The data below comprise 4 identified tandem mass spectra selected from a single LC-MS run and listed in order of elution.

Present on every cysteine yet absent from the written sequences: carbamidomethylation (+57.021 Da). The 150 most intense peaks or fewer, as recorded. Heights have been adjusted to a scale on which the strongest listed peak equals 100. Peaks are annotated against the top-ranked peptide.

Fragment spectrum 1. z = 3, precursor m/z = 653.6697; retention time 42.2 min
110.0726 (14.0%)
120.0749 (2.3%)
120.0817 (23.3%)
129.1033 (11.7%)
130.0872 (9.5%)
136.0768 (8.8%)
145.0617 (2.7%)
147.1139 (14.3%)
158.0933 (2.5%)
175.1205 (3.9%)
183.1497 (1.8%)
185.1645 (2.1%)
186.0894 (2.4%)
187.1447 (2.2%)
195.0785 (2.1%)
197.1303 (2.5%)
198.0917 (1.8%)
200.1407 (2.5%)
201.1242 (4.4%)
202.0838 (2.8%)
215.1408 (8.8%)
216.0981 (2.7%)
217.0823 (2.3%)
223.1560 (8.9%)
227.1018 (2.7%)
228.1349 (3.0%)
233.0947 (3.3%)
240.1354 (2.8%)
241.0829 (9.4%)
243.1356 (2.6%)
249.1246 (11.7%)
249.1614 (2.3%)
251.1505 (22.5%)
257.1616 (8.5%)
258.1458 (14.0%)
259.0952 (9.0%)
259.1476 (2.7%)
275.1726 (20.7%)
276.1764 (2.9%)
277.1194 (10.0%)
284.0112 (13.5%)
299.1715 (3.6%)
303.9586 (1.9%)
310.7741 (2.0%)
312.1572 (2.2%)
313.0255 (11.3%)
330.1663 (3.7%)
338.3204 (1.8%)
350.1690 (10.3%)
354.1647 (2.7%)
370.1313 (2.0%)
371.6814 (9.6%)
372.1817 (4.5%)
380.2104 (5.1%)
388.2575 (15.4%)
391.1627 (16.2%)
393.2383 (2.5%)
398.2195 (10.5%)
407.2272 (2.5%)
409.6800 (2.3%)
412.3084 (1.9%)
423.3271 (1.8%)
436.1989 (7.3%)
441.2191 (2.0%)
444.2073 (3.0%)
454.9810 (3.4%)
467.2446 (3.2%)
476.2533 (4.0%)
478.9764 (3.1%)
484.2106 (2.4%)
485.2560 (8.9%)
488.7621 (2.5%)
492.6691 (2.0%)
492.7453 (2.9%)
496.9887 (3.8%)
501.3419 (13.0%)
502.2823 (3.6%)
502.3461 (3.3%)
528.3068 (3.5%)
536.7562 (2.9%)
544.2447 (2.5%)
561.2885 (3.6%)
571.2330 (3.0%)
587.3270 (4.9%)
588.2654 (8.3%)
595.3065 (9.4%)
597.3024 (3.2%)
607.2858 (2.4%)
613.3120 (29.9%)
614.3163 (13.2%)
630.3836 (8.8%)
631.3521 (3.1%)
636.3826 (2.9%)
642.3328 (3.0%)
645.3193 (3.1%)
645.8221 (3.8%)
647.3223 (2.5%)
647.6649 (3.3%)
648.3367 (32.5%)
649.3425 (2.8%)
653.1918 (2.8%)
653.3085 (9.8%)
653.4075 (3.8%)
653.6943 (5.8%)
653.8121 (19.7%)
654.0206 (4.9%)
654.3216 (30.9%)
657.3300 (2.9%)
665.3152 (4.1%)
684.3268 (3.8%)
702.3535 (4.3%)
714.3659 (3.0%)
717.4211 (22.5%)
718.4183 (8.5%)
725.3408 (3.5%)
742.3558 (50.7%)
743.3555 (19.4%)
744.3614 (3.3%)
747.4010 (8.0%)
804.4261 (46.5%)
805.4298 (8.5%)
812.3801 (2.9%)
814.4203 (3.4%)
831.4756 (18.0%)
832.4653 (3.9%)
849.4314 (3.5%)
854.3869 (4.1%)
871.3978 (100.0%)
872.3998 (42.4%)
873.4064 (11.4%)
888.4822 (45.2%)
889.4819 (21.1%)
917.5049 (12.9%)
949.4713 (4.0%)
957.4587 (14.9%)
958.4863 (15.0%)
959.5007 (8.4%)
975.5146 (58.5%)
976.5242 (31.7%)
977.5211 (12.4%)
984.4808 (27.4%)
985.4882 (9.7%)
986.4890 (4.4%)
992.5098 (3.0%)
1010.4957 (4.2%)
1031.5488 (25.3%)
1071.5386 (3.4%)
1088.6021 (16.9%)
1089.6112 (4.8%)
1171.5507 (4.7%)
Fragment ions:
y1	147.1139
y2	275.1726
y3	388.2575
y4	501.3419
y5	630.3836
y6	717.4211
y8	888.4822
y9	975.5146
y10	1088.6021
b2	251.1505
b3	398.2195
b4	485.2560
b5	613.3120
b6	742.3558
b6²⁺	371.6814
b7	871.3978
b7²⁺	436.1989
b8	984.4808
b8²⁺	492.7453
b12²⁺	665.3152
y1-H2O	129.1033
y1-NH3	130.0872
y2-H2O	257.1616
y2-NH3	258.1458
y7-H2O²⁺	407.2272
y9-NH3	958.4863
b3-H2O	380.2104
b4-H2O	467.2446
b5-H2O	595.3065
a2	223.1560
p-H2O³⁺	647.6649
int. SG	145.0617
int. LS	201.1242
int. NS	202.0838
int. EL-CO	215.1408
int. SQ	216.0981
int. SE	217.0823
int. EE-H2O	241.0829
int. EL	243.1356
int. EE	259.0952
int. ELS-H2O	312.1572
int. ELS	330.1663
int. NSEL	444.2073
int. LFSQ	476.2533
Imm-H	110.0726
Imm-F	120.0817
y2-NH3 13C	259.1476
y2 13C	276.1764
b6²⁺ 13C	372.1817
y4 13C	502.3461
b5 13C	614.3163
y6 13C	718.4183
b6 13C	743.3555
b6 13C2	744.3614
b7 13C	872.3998
b7 13C2	873.4064
y8 13C	889.4819
y9 13C	976.5242
y9 13C2	977.5211
b8 13C	985.4882
b8 13C2	986.4890
y10 13C	1089.6112
First choice: HLFSQEELSGNSELIQK
Chance of being right: 99%
PTMs: none
Cleavages seen: 14 of 16
Neutral mass: 1957.987 Da
Order taken from the database: H1-L2, G10-N11

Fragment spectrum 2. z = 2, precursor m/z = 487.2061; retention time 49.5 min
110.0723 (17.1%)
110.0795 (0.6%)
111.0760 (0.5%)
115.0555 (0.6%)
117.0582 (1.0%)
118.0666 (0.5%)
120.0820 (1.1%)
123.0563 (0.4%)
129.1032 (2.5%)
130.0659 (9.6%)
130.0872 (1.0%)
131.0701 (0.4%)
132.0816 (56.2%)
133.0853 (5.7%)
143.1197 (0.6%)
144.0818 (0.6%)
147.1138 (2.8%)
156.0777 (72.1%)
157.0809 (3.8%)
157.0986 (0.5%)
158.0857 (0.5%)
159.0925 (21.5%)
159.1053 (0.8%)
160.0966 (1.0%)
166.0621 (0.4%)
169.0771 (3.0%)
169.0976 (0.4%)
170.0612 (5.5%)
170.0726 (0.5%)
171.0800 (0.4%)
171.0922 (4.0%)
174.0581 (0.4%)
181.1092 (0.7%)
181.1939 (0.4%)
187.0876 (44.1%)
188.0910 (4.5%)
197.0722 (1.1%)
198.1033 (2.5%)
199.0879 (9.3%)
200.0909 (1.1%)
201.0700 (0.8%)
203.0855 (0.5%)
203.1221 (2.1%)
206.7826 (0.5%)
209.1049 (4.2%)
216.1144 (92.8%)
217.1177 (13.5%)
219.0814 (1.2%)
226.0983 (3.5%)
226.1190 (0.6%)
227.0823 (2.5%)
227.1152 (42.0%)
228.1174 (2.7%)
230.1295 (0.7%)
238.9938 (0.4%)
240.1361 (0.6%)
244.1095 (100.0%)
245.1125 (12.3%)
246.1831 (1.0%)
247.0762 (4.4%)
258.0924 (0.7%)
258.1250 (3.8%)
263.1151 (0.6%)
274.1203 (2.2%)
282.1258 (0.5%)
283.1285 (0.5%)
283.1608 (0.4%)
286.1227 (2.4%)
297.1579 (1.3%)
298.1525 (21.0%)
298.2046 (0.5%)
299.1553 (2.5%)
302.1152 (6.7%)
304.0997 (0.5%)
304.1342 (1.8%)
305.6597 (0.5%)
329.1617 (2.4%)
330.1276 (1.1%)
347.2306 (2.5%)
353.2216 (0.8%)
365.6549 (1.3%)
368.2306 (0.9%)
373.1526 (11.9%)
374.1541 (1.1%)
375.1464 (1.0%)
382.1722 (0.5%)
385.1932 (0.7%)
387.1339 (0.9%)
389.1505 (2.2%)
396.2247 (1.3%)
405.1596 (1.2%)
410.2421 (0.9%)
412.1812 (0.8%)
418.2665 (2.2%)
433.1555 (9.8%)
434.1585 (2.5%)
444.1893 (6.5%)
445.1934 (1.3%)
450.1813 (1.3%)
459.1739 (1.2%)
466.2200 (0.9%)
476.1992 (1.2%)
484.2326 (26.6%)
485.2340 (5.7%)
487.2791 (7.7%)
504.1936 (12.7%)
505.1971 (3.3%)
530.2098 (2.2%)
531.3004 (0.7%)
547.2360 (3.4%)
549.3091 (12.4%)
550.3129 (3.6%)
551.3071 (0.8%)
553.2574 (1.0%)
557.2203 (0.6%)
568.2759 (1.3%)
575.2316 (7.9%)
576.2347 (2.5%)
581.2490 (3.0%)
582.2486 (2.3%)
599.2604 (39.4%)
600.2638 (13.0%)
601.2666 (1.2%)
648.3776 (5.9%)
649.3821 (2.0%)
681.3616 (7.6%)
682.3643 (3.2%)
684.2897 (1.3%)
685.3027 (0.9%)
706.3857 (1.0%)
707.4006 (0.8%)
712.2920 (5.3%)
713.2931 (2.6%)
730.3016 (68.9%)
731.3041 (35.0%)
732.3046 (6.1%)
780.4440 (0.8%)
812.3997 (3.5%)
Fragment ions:
y1	156.0777
y2	227.1152
y3	298.1525
y4	484.2326
y5	599.2604
y6	730.3016
y6²⁺	365.6549
b2	244.1095
b3	375.1464
y2-H2O	209.1049
y4-H2O	466.2200
y5-H2O	581.2490
y6-H2O	712.2920
b2-H2O	226.0983
a2	216.1144
int. MD-CO	219.0814
int. WA-CO	230.1295
int. MD	247.0762
int. WA	258.1250
int. DW-CO	274.1203
int. DW	302.1152
int. WAA	329.1617
int. DWA	373.1526
int. WMD	433.1555
int. DWAA	444.1893
int. MDWA	504.1936
Imm-H	110.0723
Imm-W	159.0925
Imm-H 13C	111.0760
y1 13C	157.0809
y1 13C2	158.0857
Imm-W 13C	160.0966
a2 13C	217.1177
y2 13C	228.1174
b2 13C	245.1125
y3 13C	299.1553
int. DWA 13C	374.1541
int. WMD 13C	434.1585
int. DWAA 13C	445.1934
y4 13C	485.2340
int. MDWA 13C	505.1971
y5-H2O 13C	582.2486
y5 13C	600.2638
y5 13C2	601.2666
y6-H2O 13C	713.2931
y6 13C	731.3041
y6 13C2	732.3046
First choice: GWMDWAAH
Chance of being right: 99%
PTMs: none
Cleavages seen: 6 of 7
Neutral mass: 972.398 Da
Order taken from the database: G1-W2

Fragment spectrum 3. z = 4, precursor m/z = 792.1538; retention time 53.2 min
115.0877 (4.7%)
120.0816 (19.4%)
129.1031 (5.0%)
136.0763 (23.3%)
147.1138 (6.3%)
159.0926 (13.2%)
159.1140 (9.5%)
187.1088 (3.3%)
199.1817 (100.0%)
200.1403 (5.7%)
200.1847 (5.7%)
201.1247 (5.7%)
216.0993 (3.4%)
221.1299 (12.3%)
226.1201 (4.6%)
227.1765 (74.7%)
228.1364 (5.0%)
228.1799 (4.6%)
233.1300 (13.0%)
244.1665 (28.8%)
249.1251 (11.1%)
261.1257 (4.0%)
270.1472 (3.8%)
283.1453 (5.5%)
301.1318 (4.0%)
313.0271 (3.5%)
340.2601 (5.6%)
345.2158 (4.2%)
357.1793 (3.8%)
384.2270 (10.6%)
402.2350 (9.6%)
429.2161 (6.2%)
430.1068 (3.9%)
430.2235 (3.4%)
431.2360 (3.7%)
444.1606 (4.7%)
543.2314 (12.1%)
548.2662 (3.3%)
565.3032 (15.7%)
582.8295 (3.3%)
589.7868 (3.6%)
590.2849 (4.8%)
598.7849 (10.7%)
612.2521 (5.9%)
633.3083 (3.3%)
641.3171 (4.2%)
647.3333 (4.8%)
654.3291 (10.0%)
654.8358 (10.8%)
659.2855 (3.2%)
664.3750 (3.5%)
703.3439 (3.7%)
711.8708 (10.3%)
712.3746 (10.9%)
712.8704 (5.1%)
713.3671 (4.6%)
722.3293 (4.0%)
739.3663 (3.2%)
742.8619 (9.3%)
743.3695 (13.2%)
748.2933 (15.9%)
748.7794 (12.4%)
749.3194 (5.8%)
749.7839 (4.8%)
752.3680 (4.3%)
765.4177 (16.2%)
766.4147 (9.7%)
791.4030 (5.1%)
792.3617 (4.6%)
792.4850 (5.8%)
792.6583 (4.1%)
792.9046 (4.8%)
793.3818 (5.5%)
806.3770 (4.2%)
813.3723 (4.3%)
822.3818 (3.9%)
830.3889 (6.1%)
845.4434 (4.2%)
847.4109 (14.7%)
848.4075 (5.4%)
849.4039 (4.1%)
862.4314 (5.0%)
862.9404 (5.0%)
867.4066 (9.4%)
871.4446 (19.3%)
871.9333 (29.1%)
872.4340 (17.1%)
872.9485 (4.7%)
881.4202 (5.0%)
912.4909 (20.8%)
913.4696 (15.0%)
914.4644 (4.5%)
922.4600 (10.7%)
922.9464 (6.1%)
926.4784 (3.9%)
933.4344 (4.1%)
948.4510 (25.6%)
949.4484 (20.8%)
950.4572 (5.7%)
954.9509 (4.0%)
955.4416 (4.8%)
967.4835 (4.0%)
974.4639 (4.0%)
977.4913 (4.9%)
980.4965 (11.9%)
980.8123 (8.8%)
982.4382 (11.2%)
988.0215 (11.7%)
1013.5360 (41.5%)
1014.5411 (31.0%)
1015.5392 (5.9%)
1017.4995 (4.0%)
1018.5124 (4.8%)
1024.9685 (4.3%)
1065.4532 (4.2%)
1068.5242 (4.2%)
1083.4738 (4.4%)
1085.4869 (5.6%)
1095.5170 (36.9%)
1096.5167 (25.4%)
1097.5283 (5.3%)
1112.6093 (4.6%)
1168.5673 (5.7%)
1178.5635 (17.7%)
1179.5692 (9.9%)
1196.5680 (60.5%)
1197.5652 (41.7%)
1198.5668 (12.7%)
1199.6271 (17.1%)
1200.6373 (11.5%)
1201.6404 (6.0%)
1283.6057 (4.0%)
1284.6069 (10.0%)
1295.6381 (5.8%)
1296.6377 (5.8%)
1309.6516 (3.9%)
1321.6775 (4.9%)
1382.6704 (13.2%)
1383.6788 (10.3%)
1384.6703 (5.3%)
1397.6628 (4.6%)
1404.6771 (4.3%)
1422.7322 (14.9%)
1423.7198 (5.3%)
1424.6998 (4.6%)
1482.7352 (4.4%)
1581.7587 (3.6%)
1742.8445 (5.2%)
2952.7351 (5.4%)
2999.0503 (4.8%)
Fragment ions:
y1	147.1138
y2	244.1665
y3	345.2158
y4	402.2350
y5	565.3032
y6	664.3750
y7	765.4177
y8	912.4909
y9	1013.5360
y10	1112.6093
y11	1199.6271
y22²⁺	1178.5635
y1-H2O	129.1031
y4-H2O	384.2270
y5-NH3	548.2662
y6-NH3	647.3333
y26-NH3²⁺	1404.6771
b19-H2O²⁺	1018.5124
b20-NH3²⁺	1068.5242
int. ILL	340.2601
int. LDQ	357.1793
Imm-F	120.0816
Imm-Y	136.0763
y7 13C	766.4147
y9 13C	1014.5411
y9 13C2	1015.5392
y11 13C	1200.6373
y11 13C2	1201.6404
First choice: ARILLDQGQTHSVETPYGSVTFTVYGTPK
Chance of being right: 90%
PTMs: none
Cleavages seen: 12 of 28
Neutral mass: 3164.586 Da
Order taken from the database: A1-Q7, G8-G18

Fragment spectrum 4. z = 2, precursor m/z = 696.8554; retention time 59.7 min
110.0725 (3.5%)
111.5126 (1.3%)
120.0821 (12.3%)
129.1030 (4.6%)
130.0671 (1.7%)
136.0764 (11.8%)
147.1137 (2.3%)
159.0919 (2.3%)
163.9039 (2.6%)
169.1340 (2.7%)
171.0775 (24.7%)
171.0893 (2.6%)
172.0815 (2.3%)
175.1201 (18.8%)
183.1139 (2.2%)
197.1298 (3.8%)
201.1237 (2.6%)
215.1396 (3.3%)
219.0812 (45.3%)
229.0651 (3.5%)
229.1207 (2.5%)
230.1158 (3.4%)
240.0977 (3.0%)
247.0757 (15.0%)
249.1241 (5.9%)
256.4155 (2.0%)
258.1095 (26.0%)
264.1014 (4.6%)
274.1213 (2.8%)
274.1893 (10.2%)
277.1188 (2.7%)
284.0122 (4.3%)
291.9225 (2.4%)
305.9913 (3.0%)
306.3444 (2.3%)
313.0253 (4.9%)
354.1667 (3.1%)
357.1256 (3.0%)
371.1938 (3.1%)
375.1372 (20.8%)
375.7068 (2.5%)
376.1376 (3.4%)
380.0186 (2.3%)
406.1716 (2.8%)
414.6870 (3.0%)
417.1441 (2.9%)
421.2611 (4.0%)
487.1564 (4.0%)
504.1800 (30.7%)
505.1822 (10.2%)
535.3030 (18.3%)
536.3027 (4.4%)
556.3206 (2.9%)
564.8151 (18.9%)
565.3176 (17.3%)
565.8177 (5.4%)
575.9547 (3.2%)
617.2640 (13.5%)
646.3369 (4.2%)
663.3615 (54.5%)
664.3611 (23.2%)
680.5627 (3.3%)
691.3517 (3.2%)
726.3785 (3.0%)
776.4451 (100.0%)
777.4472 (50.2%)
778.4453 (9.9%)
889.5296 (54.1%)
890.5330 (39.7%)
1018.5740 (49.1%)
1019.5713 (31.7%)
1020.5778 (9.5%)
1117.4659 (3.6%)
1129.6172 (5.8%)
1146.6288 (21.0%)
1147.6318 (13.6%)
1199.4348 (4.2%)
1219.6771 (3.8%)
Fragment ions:
y1	175.1201
y2	274.1893
y3	421.2611
y4	535.3030
y5	663.3615
y6	776.4451
y7	889.5296
y8	1018.5740
y9	1146.6288
b2	247.0757
b3	375.1372
b4	504.1800
b5	617.2640
y5-NH3	646.3369
y9-NH3	1129.6172
y9-H2O²⁺	564.8151
b2-H2O	229.0651
b3-H2O	357.1256
b4-NH3	487.1564
a2	219.0812
int. QE-CO	230.1158
int. QE-H2O	240.0977
int. QE	258.1095
int. QEI	371.1938
Imm-F	120.0821
b3 13C	376.1376
b4 13C	505.1822
y4 13C	536.3027
y9-H2O²⁺ 13C	565.3176
y9-H2O²⁺ 13C2	565.8177
y5 13C	664.3611
y6 13C	777.4472
y6 13C2	778.4453
y7 13C	890.5330
y8 13C	1019.5713
y8 13C2	1020.5778
y9 13C	1147.6318
First choice: DMQEIIQNFVR
Chance of being right: 99%
PTMs: none
Cleavages seen: 9 of 10
Neutral mass: 1391.696 Da
Order taken from the database: D1-M2

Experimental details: The biological source of the sample is Homo sapiens. MS2 fragmentation method: HCD.